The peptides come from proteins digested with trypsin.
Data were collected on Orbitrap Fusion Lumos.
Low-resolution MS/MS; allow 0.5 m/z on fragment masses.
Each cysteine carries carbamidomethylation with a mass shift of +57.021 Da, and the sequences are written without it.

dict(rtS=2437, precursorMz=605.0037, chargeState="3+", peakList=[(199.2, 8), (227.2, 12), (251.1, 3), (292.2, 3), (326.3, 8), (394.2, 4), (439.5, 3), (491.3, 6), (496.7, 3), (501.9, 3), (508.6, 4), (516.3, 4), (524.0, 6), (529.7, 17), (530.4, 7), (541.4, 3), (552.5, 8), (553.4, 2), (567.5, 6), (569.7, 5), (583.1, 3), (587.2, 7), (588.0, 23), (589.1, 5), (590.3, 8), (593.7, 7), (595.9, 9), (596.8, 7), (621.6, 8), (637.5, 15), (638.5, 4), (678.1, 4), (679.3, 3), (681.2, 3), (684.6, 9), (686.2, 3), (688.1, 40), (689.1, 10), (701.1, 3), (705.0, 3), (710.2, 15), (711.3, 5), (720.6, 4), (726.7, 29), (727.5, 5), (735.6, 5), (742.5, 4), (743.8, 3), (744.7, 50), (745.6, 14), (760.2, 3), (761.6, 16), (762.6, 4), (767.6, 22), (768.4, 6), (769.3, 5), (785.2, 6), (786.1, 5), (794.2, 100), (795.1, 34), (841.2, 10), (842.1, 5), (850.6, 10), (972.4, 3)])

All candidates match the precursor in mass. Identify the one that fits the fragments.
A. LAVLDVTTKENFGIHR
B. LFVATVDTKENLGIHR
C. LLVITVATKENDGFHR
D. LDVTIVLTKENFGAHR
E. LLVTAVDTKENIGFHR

C
Looking at matched b and y ions, we get 2 for A, 3 for B, 15 for C, 5 for D and 8 for E.

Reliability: 0.99
Peak annotations: 516.3 y4, 501.9 y8^2+, 552.5 y9^2+ +T, 588.0 y10^2+ +A, 637.5 y11^2+ +V, 688.1 y12^2+ +T, 744.7 y13^2+ +I, 794.2 y14^2+ +V, 529.7 y14^3+, 850.6 y15^2+ +L, 227.2 b2 +LL, 326.3 b3 +V, 439.5 b4 +I, 678.1 b13^2+, 199.2 a2